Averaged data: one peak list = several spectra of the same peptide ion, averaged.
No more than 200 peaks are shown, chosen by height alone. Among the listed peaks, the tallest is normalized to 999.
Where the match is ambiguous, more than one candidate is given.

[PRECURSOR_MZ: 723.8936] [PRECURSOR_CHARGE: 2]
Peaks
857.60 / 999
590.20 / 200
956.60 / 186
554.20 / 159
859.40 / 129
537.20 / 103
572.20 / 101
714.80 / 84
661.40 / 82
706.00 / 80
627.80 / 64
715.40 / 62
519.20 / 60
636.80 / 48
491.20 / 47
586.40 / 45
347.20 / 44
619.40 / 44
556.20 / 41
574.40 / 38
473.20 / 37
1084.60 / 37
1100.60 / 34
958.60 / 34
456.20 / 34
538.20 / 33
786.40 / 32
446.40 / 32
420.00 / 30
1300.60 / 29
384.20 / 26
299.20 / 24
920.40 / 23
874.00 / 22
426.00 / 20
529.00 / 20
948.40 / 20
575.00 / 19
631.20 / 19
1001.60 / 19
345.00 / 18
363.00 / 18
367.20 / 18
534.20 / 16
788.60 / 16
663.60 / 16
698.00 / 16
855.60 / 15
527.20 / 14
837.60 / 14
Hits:
* SSTSQVPVSQVSIK | secure
PTMs: none | Molecular formula: C61H107N17O23 | Monoisotopic mass: 1445.7726 Da | Matched intensity: 63% | Bond coverage: 10 of 13 | From protein: Keratin, type I cytoskeletal 18 (krt18, Q7ZTS4) | Residues: 11-24 | Taxon: Danio rerio | Order taken from the database: P7-V8, S12-I13
Assignments:
y3 347.20
y4 446.40
b5-H2O 473.20
b5 491.20
b6-H2O 572.20
y5 574.40
y11²⁺ 586.40
b6 590.20
y12²⁺ 636.80
y6 661.40
prec-H2O²⁺ 714.80
b8 786.40
y8 857.60
y9 956.60
b10 1001.60
y10 1084.60
b11 1100.60
b13 1300.60

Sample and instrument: The sample was prepared from Danio rerio. These are CID spectra. Fragments were measured at unit resolution, so match them within 0.5 m/z.